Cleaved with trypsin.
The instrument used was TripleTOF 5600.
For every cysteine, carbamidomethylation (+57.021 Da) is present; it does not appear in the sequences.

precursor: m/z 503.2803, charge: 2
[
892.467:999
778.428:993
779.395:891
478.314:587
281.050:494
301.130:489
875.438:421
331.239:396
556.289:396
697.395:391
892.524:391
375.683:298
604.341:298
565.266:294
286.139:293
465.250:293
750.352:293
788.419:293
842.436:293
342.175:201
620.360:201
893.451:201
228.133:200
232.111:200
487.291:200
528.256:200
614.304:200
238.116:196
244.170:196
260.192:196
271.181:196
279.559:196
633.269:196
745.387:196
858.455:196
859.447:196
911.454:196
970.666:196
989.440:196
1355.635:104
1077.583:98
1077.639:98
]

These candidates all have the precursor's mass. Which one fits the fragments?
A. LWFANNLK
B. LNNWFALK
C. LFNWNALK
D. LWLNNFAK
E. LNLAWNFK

The answer is LNNWFALK, option B. b and y ions matched: 3 for A, 8 for B, 5 for C, 3 for D and 4 for E.

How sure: 0.99
Peaks accounted for:
* 228.133 = b2
* 260.192 = y2
* 331.239 = y3
* 342.175 = b3
* 528.256 = b4
* 778.428 = y6
* 842.436 = b7-17
* 859.447 = b7
* 875.438 = y7-17
* 892.467 = y7